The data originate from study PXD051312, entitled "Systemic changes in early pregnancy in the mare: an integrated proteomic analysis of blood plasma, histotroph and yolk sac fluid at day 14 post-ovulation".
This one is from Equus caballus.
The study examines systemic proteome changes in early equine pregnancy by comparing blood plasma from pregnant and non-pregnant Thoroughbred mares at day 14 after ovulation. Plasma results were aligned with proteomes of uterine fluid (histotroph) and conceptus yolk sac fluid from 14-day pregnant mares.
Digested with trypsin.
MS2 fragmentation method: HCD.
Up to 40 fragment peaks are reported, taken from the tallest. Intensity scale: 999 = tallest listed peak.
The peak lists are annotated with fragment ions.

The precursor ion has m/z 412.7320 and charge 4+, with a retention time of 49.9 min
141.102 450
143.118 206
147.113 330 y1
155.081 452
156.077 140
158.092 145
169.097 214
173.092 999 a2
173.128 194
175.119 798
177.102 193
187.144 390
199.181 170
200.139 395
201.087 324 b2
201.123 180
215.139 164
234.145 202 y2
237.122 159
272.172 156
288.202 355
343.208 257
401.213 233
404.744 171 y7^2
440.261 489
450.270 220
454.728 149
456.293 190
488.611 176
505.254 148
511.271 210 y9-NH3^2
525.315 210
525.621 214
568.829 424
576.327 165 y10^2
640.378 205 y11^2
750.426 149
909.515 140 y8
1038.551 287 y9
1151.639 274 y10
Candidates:
- AEPAKIETFRASLSK - 99%
Chemical formula: C73H122N20O23
Precursor error: -0.2 ppm
Explained intensity: 30%
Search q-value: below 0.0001
Neutral mass: 1646.899 Da